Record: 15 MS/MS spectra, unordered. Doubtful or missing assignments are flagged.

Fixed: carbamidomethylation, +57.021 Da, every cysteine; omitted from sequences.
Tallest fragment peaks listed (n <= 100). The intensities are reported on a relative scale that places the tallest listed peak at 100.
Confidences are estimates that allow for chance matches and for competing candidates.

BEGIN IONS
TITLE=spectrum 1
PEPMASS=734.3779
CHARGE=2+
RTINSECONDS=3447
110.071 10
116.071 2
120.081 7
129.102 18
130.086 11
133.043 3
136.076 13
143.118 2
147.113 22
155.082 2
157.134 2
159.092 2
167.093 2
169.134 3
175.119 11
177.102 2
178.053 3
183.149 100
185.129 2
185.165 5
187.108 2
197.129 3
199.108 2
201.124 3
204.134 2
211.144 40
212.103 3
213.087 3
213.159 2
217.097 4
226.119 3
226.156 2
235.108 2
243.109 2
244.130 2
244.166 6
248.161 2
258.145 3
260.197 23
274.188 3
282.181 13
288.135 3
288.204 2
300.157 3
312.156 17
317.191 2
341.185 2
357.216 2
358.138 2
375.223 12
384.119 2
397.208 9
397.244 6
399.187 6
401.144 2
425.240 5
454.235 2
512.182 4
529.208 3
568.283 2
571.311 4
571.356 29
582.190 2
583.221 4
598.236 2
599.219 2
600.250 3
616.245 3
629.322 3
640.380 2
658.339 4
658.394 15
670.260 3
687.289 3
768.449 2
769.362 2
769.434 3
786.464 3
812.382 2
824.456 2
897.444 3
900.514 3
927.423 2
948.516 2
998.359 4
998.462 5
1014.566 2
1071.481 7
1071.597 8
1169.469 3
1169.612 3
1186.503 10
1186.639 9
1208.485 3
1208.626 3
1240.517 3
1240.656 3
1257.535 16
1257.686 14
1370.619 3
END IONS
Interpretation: PIAN(deam)GNNQSPVDIK
How sure: firm
Labelled peaks:
129.102	y(1)-H2O
130.086	y(1)-NH3
147.113	y(1)
183.149	a(2)
211.144	b(2)
260.197	y(2)
282.181	b(3)
300.157	internal-IAN(deam)
312.156	internal-PVD
357.216	y(3)-H2O
358.138	internal-AN(deam)GN
375.223	y(3)
397.208	b(4)
399.187	internal-SPVD
401.144	internal-N(deam)GNN
425.240	internal-PVDI
454.235	b(5)

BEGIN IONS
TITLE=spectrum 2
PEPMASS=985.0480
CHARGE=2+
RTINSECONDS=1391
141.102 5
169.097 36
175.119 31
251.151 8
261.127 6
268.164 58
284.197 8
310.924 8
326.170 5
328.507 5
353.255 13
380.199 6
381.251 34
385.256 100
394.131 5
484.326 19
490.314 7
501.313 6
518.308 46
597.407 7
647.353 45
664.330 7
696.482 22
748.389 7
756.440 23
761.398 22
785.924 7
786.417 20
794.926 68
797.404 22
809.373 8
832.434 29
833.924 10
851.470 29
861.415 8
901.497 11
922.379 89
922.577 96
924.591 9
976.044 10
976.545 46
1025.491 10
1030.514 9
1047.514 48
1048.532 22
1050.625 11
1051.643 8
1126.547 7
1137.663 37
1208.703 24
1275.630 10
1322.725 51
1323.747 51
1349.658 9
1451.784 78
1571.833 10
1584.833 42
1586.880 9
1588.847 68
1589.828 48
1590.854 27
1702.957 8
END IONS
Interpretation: PAVIHENASQPEVLVPIR
How sure: firm
Labelled peaks:
141.102	a(2)
169.097	b(2)
175.119	y(1)
251.151	internal-IH
268.164	b(3)
284.197	internal-AVI
326.170	internal-PEV
353.255	a(4)
381.251	b(4)
385.256	y(3)
484.326	y(4)
490.314	a(5)
518.308	b(5)
597.407	y(5)
647.353	b(6)
696.482	y(6)
761.398	b(7)
785.924	y(14)-H2O 2+
786.417	y(14)-NH3 2+
794.926	y(14) 2+
832.434	b(8)
851.470	y(15) 2+
922.577	y(8)
976.044	p-H2O 2+
976.545	p-NH3 2+
1047.514	b(10)
1050.625	y(9)
1137.663	y(10)
1208.703	y(11)
1322.725	y(12)
1451.784	y(13)
1571.833	y(14)-NH3
1584.833	b(15)
1588.847	y(14)

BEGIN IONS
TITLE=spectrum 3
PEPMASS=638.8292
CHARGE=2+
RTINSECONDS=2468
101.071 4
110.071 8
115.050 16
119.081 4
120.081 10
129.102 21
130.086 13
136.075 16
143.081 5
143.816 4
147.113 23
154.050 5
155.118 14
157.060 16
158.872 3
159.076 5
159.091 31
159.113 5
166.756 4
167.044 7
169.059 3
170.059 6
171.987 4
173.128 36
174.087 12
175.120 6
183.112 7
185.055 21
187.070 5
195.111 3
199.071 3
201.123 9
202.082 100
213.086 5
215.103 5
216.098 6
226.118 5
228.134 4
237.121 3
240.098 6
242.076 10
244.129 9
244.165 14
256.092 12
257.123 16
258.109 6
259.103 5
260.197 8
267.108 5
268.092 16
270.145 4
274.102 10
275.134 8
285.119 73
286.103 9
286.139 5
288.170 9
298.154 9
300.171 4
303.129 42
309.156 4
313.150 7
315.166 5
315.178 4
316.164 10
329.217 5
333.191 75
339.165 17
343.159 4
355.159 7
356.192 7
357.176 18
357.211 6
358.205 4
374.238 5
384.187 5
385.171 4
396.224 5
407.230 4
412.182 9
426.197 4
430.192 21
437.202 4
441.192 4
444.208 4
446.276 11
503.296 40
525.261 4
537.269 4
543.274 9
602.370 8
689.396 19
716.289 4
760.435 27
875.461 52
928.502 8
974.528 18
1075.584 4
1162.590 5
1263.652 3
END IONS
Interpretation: SNTVDASVGLWK
How sure: firm
Labelled peaks:
129.102	y(1)-H2O
130.086	y(1)-NH3
147.113	y(1)
159.076	internal-AS
159.091	imm W
173.128	internal-TV-CO
174.087	a(2)
183.112	internal-TV-H2O
185.055	b(2)-NH3
187.070	internal-DA
201.123	internal-TV
202.082	b(2)
215.103	internal-VD
216.098	internal-NT
226.118	internal-SVG-H2O
244.129	internal-SVG
256.092	internal-DAS-H2O
274.102	internal-DAS
275.134	a(3)
285.119	b(3)-H2O
286.103	b(3)-NH3
286.139	internal-VDA
300.171	internal-LW
303.129	b(3)
315.166	internal-NTV
315.178	y(2)-H2O
316.164	y(2)-NH3
333.191	y(2)
357.211	internal-SVGL
384.187	b(4)-H2O
385.171	b(4)-NH3
430.192	internal-NTVD
446.276	y(3)
503.296	y(4)
602.370	y(5)
689.396	y(6)
760.435	y(7)
875.461	y(8)
974.528	y(9)
1075.584	y(10)

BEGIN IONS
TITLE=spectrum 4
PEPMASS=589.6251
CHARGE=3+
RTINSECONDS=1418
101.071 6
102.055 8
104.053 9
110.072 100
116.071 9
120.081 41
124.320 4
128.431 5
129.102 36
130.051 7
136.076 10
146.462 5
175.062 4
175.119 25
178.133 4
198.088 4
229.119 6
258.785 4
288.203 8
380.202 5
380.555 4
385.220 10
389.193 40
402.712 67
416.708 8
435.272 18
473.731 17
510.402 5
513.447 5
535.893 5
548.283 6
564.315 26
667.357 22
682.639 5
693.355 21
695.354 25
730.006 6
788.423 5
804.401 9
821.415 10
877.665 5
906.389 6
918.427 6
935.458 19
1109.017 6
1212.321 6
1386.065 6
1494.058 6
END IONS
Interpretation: LDRYFHNQEEFLR
How sure: firm
Labelled peaks:
101.071	imm Q
102.055	imm E
110.072	imm H
120.081	imm F
136.076	imm Y
175.119	y(1)
229.119	b(2)
288.203	y(2)
385.220	b(3)
416.708	b(6) 2+
435.272	y(3)
473.731	b(7) 2+
548.283	b(4)
564.315	y(4)
667.357	a(5)
693.355	y(5)
695.354	b(5)
821.415	y(6)
918.427	y(7)-NH3
935.458	y(7)

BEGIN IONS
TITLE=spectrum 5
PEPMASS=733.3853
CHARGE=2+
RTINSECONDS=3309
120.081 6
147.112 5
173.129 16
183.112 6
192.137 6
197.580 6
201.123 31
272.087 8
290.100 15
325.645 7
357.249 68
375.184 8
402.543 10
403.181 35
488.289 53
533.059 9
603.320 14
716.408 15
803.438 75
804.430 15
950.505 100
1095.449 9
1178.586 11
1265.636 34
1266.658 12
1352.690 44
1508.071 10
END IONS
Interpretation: ISSDLFSLDMPLK
How sure: firm
Labelled peaks:
120.081	imm F
147.112	y(1)
173.129	a(2)
183.112	b(2)-H2O
201.123	b(2)
272.087	internal-SSD-H2O
290.100	internal-SSD
357.249	y(3)
403.181	b(4)
488.289	y(4)
603.320	y(5)
716.408	y(6)
803.438	y(7)
950.505	y(8)
1265.636	y(11)
1352.690	y(12)

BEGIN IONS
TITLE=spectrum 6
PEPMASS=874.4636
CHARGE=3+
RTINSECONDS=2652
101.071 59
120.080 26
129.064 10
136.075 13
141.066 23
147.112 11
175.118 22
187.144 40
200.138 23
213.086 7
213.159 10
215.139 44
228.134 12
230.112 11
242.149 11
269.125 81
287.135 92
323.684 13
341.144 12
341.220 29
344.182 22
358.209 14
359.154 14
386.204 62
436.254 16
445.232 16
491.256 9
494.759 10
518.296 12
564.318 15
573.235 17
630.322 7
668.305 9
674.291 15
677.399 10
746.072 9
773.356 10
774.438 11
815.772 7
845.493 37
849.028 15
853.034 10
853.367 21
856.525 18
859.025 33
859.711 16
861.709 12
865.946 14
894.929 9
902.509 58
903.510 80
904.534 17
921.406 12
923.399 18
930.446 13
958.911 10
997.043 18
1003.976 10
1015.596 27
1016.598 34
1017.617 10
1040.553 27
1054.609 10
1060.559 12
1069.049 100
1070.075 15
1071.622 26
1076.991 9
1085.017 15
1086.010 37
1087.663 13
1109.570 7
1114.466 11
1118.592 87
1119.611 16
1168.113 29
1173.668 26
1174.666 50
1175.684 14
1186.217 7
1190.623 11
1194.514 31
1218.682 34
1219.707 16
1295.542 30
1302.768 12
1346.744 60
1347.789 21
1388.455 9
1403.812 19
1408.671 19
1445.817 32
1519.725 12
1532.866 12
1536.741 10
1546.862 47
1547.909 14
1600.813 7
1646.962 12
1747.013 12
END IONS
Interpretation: GTQVVGSDMTVTVQFTNPLKETLR
How sure: good
Labelled peaks:
101.071	imm Q
120.080	imm F
141.066	b(2)-H2O
175.118	y(1)
269.125	b(3)-H2O
287.135	b(3)
344.182	internal-ETL
358.209	a(4)
359.154	internal-VGSD
386.204	b(4)
518.296	y(4)
856.525	y(7)
997.043	y(17) 2+
1040.553	y(18) 2+
1054.609	y(9)-NH3
1060.559	y(19)-NH3 2+
1069.049	y(19) 2+
1071.622	y(9)
1109.570	y(20)-H2O 2+
1118.592	y(20) 2+
1168.113	y(21) 2+
1218.682	y(10)
1346.744	y(11)
1445.817	y(12)
1546.862	y(13)

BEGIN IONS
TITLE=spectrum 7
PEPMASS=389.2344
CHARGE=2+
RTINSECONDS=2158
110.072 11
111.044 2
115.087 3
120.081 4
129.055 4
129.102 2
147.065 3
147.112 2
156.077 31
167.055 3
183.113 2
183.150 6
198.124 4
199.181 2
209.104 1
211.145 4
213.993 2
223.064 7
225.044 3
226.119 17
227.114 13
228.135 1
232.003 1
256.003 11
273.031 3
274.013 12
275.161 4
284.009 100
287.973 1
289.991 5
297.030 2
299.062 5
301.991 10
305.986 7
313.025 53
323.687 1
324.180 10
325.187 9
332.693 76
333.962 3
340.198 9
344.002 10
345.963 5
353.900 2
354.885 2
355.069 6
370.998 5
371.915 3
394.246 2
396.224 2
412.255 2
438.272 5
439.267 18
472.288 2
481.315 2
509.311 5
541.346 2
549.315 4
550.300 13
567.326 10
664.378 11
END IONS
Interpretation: LPQVLAH
How sure: firm
Labelled peaks:
110.072	imm H
156.077	y(1)
183.150	a(2)
209.104	y(2)-H2O
211.145	b(2)
227.114	y(2)
324.180	y(6)-NH3 2+
325.187	internal-PQV
332.693	y(6) 2+
340.198	y(3)
412.255	internal-QVLA
438.272	b(4)
439.267	y(4)
509.311	internal-PQVLA
550.300	y(5)-NH3
567.326	y(5)
664.378	y(6)

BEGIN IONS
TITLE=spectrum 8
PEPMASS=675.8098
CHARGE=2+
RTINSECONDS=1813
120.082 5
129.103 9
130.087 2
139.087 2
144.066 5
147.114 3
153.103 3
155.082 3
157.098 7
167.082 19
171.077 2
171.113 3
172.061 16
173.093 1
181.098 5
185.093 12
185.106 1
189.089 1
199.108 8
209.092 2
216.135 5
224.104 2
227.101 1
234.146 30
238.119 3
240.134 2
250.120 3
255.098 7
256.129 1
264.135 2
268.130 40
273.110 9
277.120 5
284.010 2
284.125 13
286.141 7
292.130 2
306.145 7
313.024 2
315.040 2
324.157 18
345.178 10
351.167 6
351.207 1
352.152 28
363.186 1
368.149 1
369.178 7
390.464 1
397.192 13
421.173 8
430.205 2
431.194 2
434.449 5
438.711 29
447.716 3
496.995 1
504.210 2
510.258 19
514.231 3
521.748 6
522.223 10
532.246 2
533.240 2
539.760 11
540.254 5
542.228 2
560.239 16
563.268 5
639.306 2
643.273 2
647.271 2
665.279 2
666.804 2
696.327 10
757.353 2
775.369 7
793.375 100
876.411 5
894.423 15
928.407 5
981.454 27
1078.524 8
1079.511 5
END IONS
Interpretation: (ac)-ETPSTPGEFESK
How sure: firm
Labelled peaks:
120.082	imm F
129.103	y(1)-H2O
130.087	y(1)-NH3
144.066	a(1)
147.114	y(1)
155.082	internal-PG
157.098	internal-PS-CO
167.082	internal-PS-H2O
171.077	internal-ST-H2O
171.113	internal-TP-CO
172.061	b(1)
181.098	internal-TP-H2O
185.093	internal-PS
189.089	internal-ST
199.108	internal-TP
216.135	y(2)-H2O
234.146	y(2)
238.119	internal-TPG-H2O
255.098	b(2)-H2O
256.129	internal-TPG
268.130	internal-TPS-H2O
273.110	b(2)
277.120	internal-EF
284.125	internal-PGE
286.141	internal-TPS
345.178	y(3)-H2O
352.152	b(3)-H2O
363.186	y(3)
397.192	y(7) 2+
431.194	internal-PGEF
438.711	y(8)-H2O 2+
447.716	y(8) 2+
510.258	y(4)
539.760	y(10) 2+
560.239	internal-PGEFE
639.306	y(5)
647.271	internal-PGEFES
666.804	p-H2O 2+
696.327	y(6)
775.369	y(7)-H2O
793.375	y(7)
876.411	y(8)-H2O
894.423	y(8)
981.454	y(9)

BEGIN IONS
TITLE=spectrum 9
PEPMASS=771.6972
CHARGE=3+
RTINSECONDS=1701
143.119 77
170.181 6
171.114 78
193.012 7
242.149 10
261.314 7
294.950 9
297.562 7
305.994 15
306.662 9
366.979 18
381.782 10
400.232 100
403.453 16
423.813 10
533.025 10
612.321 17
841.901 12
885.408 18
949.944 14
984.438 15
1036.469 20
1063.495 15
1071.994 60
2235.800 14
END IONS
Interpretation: AVASSTDGSIHTDSVDGTPDPQR
How sure: tentative
Labelled peaks:
143.119	a(2)
171.114	b(2)
242.149	b(3)
306.662	y(5) 2+
400.232	y(3)
612.321	y(5)
885.408	y(8)
984.438	y(19)-NH3 2+
1036.469	y(20) 2+
1063.495	y(21)-NH3 2+
1071.994	y(21) 2+

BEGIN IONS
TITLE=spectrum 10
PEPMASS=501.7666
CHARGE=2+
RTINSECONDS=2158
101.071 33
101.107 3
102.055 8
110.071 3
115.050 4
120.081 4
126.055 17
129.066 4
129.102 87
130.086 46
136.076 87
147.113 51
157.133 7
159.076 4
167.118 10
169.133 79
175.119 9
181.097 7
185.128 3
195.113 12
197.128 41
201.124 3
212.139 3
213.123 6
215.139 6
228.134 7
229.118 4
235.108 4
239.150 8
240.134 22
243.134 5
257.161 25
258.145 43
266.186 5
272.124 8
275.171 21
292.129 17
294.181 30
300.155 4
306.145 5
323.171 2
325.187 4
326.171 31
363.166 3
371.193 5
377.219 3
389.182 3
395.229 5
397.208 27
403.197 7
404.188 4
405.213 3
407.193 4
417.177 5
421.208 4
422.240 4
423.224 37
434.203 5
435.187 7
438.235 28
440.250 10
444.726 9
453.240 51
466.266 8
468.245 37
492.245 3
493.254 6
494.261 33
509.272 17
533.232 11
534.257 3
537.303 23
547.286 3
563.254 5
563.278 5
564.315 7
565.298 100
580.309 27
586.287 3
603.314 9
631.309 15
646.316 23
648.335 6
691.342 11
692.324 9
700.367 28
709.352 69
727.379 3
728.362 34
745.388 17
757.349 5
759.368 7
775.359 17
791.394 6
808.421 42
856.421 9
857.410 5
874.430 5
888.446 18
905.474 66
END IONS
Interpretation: PPVQ(deam)AAYQK
How sure: firm
Labelled peaks:
101.071	imm Q
101.107	imm K
129.102	y(1)-H2O
130.086	y(1)-NH3
136.076	imm Y
147.113	y(1)
167.118	a(2)
169.133	internal-PV-CO
195.113	b(2)
197.128	internal-PV
201.124	internal-VQ(deam)-CO
229.118	internal-VQ(deam)
235.108	internal-AY
257.161	y(2)-H2O
258.145	y(2)-NH3
266.186	a(3)
272.124	internal-Q(deam)AA
275.171	y(2)
292.129	internal-YQ
294.181	b(3)
300.155	internal-VQ(deam)A
306.145	internal-AAY
326.171	internal-PVQ(deam)
363.166	internal-AYQ
371.193	internal-VQ(deam)AA
395.229	a(4)
397.208	internal-PVQ(deam)A
405.213	b(4)-H2O
421.208	y(3)-NH3
423.224	b(4)
434.203	internal-AAYQ
435.187	internal-Q(deam)AAY
438.235	y(3)
444.726	y(8)-NH3 2+
453.240	y(8) 2+
466.266	a(5)
468.245	internal-PVQ(deam)AA
492.245	y(4)-NH3
493.254	p-NH3 2+
494.261	b(5)
509.272	y(4)
537.303	a(6)
547.286	b(6)-H2O
563.278	y(5)-NH3
565.298	b(6)
580.309	y(5)
631.309	internal-PVQ(deam)AAY
692.324	y(6)-NH3
700.367	a(7)
709.352	y(6)
728.362	b(7)
791.394	y(7)-NH3
808.421	y(7)
856.421	b(8)
888.446	y(8)-NH3
905.474	y(8)

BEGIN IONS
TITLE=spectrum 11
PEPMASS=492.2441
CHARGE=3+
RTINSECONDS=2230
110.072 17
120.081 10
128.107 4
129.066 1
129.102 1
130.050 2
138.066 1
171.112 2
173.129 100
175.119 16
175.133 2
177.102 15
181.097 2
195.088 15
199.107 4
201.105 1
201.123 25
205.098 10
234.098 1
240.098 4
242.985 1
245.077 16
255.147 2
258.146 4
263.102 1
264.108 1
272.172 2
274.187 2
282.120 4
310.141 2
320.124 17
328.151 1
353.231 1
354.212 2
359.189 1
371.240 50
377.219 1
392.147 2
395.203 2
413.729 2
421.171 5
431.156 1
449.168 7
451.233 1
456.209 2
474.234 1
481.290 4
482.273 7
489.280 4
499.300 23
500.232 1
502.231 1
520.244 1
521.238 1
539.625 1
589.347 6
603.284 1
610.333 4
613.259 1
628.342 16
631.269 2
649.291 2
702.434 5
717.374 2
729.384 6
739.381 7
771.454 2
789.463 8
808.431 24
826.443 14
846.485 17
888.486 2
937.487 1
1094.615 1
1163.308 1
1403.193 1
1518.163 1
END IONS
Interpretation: SLGFDEPTEQPVR
How sure: firm
Labelled peaks:
120.081	imm F
171.112	internal-LG
173.129	a(2)
175.119	y(1)
177.102	internal-GF-CO
181.097	internal-PT-H2O
199.107	internal-PT
201.123	b(2)
205.098	internal-GF
245.077	internal-DE
258.146	b(3)
263.102	internal-FD
274.187	y(2)
310.141	internal-EPT-H2O
320.124	internal-GFD
328.151	internal-EPT
353.231	y(3)-H2O
354.212	y(3)-NH3
371.240	y(3)
392.147	internal-FDE
413.729	y(7) 2+
449.168	internal-GFDE
456.209	internal-PTEQ
481.290	y(4)-H2O
482.273	y(4)-NH3
499.300	y(4)
502.231	b(5)-H2O
520.244	b(5)
610.333	y(5)-H2O
628.342	y(5)
631.269	b(6)-H2O
729.384	y(6)
808.431	y(7)-H2O
826.443	y(7)

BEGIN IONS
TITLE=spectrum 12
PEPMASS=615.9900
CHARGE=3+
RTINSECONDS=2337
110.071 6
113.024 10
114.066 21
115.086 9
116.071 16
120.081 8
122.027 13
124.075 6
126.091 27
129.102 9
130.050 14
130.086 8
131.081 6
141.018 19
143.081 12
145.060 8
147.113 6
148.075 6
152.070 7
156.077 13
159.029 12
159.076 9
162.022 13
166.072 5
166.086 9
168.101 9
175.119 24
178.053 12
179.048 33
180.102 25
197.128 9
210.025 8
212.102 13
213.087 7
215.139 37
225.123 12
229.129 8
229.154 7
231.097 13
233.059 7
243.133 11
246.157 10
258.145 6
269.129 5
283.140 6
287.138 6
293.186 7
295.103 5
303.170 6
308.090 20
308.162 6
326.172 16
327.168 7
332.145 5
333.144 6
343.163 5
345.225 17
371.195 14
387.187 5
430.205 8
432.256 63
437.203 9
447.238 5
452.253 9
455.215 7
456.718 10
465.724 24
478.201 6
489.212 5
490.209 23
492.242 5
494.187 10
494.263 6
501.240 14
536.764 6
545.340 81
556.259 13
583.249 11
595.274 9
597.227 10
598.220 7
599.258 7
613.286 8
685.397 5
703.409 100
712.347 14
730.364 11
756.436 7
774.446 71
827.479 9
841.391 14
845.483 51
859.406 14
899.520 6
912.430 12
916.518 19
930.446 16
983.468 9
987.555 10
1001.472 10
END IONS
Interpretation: ELTETGVEAAAASAISVAR
How sure: firm
Labelled peaks:
115.086	internal-AA-CO
131.081	internal-TG-CO
143.081	internal-AA
159.076	internal-TG
175.119	y(1)
213.087	internal-TE-H2O
215.139	a(2)
225.123	b(2)-H2O
229.129	y(2)-NH3
231.097	internal-TE
243.133	b(2)
246.157	y(2)
258.145	internal-TGV
326.172	b(3)-H2O
332.145	internal-TET
343.163	internal-EAAA
345.225	y(3)
371.195	internal-VEAA
387.187	internal-ETGV
432.256	y(4)
455.215	b(4)-H2O
545.340	y(5)
556.259	b(5)-H2O
613.286	b(6)-H2O
685.397	y(7)-H2O
703.409	y(7)
712.347	b(7)-H2O
730.364	b(7)
756.436	y(8)-H2O
774.446	y(8)
827.479	y(9)-H2O
841.391	b(8)-H2O
845.483	y(9)
859.406	b(8)
912.430	b(9)-H2O
916.518	y(10)
930.446	b(9)
983.468	b(10)-H2O
987.555	y(11)
1001.472	b(10)

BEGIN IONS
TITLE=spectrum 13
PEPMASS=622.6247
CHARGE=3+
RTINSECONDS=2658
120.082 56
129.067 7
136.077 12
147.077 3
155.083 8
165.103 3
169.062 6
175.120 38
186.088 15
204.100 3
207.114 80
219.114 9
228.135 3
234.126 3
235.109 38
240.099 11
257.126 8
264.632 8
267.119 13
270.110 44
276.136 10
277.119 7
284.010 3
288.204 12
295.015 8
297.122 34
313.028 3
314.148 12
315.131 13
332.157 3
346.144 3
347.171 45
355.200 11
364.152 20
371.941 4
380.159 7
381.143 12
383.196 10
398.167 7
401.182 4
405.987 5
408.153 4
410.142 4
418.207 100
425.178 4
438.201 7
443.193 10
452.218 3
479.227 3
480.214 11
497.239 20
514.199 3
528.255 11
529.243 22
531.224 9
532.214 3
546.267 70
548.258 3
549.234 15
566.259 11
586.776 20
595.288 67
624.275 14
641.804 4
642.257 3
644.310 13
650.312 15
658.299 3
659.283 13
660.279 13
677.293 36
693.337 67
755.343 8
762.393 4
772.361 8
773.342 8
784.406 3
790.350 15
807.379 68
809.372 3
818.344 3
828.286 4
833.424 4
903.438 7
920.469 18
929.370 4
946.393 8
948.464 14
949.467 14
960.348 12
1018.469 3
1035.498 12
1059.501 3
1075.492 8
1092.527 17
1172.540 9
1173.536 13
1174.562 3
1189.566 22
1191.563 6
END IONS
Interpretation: SFEGQQPGDLNFQAGDR
How sure: firm
Labelled peaks:
120.082	imm F
129.067	internal-AG
155.083	internal-PG
175.120	y(1)
186.088	internal-GQ
207.114	a(2)
228.135	internal-LN
235.109	b(2)
257.126	internal-QQ
264.632	y(5)-H2O 2+
270.110	internal-PGD
276.136	internal-FQ
277.119	internal-FE
297.122	internal-EGQ-H2O
314.148	internal-GQQ
315.131	internal-EGQ
346.144	b(3)-H2O
347.171	y(3)
364.152	b(3)
383.196	internal-PGDL
398.167	internal-QPGD
401.182	y(4)-NH3
418.207	y(4)
443.193	internal-EGQQ
452.218	y(8)-NH3 2+
497.239	internal-PGDLN
528.255	y(5)-H2O
529.243	y(5)-NH3
531.224	b(5)-H2O
532.214	b(5)-NH3
546.267	y(5)
549.234	b(5)
586.776	y(11)-NH3 2+
595.288	y(11) 2+
644.310	internal-PGDLNF
650.312	y(12)-H2O 2+
659.283	b(6)-H2O
677.293	b(6)
693.337	y(6)
790.350	y(7)-NH3
807.379	y(7)
903.438	y(8)-NH3
920.469	y(8)
929.370	b(9)-NH3
946.393	b(9)
1018.469	y(9)-NH3
1035.498	y(9)
1075.492	y(10)-NH3
1092.527	y(10)
1172.540	y(11)-NH3
1173.536	b(11)
1189.566	y(11)

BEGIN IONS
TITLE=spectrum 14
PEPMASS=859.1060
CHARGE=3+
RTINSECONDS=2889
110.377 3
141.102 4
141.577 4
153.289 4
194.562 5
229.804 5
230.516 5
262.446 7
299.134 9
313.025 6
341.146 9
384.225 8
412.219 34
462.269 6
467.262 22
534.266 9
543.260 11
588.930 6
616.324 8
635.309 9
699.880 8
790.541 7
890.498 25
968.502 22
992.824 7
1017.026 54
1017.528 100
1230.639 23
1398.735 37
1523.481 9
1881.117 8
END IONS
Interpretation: PSNLMPPPNQTPAPDQPFALSTVR
How sure: good
Labelled peaks:
299.134	b(3)
341.146	internal-PDQ
384.225	a(4)
412.219	b(4)
462.269	y(4)
534.266	internal-PPPNQ
543.260	b(5)
699.880	y(13) 2+
890.498	y(8)
968.502	y(18) 2+
1017.026	y(19) 2+
1017.528	y(19) 2+ isotope
1230.639	y(11)
1398.735	y(13)

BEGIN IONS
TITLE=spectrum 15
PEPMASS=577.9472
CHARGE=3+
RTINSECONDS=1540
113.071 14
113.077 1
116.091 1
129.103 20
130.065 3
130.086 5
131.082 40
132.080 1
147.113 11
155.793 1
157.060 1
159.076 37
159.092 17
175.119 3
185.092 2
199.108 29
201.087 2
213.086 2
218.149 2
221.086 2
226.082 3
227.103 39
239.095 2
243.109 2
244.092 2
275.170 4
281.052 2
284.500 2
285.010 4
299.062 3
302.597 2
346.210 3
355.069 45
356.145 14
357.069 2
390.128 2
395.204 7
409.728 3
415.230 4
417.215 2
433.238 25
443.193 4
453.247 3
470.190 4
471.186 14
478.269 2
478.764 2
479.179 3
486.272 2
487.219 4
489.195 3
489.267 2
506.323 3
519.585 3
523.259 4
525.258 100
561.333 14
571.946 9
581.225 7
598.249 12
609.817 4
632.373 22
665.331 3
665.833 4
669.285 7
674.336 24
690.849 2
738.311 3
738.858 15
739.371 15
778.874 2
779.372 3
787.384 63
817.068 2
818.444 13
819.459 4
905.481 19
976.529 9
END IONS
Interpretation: GTPEENQASWAKSAGAK
How sure: firm
Labelled peaks:
129.103	y(1)-H2O
130.086	y(1)-NH3
131.082	a(2)
147.113	y(1)
159.076	b(2)
159.092	imm W
199.108	internal-TP
218.149	y(2)
226.082	internal-EN-H2O
227.103	internal-PE
243.109	internal-NQ
244.092	internal-EN
275.170	y(3)
346.210	y(4)
356.145	internal-PEE
409.728	y(8) 2+
415.230	y(5)-H2O
433.238	y(5)
453.247	y(9) 2+
470.190	internal-PEEN
525.258	y(15) 3+
561.333	y(6)
571.946	p-H2O 3+
598.249	internal-PEENQ
609.817	y(12) 2+
632.373	y(7)
665.331	y(13)-H2O 2+
665.833	y(13)-NH3 2+
669.285	internal-PEENQA
674.336	y(13) 2+
738.311	b(7)-H2O
738.858	y(14) 2+
778.874	y(15)-NH3 2+
779.372	y(15)-NH3 2+ isotope
787.384	y(15) 2+
818.444	y(8)
905.481	y(9)
976.529	y(10)

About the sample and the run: The origin of the sample is Homo sapiens. These are HCD spectra.